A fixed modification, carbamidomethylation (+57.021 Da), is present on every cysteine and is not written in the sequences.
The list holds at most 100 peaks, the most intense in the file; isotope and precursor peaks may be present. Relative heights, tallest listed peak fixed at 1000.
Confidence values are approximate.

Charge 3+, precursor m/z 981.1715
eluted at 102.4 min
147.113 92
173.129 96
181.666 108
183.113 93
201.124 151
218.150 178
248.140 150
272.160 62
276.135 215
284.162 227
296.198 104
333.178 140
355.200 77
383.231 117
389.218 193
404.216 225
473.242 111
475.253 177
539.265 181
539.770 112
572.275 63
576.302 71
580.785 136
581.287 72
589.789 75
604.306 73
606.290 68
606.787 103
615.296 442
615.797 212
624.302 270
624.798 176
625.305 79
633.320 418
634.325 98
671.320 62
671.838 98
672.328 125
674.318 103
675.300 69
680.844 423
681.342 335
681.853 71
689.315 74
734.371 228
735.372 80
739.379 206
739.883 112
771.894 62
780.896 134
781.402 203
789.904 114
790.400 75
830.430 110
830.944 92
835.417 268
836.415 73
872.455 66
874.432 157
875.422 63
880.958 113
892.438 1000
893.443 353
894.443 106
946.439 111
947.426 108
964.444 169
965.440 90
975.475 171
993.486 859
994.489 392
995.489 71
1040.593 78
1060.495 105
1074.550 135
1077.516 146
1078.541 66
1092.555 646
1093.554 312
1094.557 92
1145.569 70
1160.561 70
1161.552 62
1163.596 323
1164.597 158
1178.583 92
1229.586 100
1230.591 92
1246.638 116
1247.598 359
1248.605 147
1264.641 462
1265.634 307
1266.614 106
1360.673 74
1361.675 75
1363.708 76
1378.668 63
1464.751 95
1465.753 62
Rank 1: QFITNSGTDITSLVTVTAVTGTTGTAADAK [99%]
Modifications: none
Elemental formula: C125H209N33O48
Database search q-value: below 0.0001
Protein: Possible acyl-CoA dehydrogenase FadE19 (MMGC) (fadE19, I6Y0W5)
Residues: 163-192
Observed mass: 2940.493 Da
Ion assignments:
ion	m/z
y1	147.113
y2-NH3	201.124
y2	218.150
a2	248.140
int VTA	272.160
b2	276.135
y3	333.178
b3	389.218
y4	404.216
b4-NH3	473.242
y5	475.253
y6	576.302
b5	604.306
y14-NH3 2+	624.302
y14-NH3 2+ 13C	624.798
y14-NH3 2+ 13C2	625.305
y7	633.320
y7 13C	634.325
b6-NH3	674.318
y8	734.371
y8 13C	735.372
y9	835.417
y9 13C	836.415
y10-H2O	874.432
y10-NH3	875.422
y10	892.438
y10 13C	893.443
y10 13C2	894.443
b9-H2O	946.439
b9-NH3	947.426
b9	964.444
b9 13C	965.440
y11-H2O	975.475
y11	993.486
y11 13C	994.489
y11 13C2	995.489
b10-NH3	1060.495
y12-H2O	1074.550
b10	1077.516
y12	1092.555
y12 13C	1093.554
y12 13C2	1094.557
y13-H2O	1145.569
b11-H2O	1160.561
y13	1163.596
y13 13C	1164.597
b11	1178.583
y14-H2O	1246.638
b12-H2O	1247.598
b12-H2O 13C	1248.605
y14	1264.641
y14 13C	1265.634
b13-H2O	1360.673
b13-NH3	1361.675
y15	1363.708
b13	1378.668
y16	1464.751
y16 13C	1465.753

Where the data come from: Source species: Mycobacterium tuberculosis H37Rv. Proteolysis was carried out with trypsin. Instrument: Orbitrap Eclipse.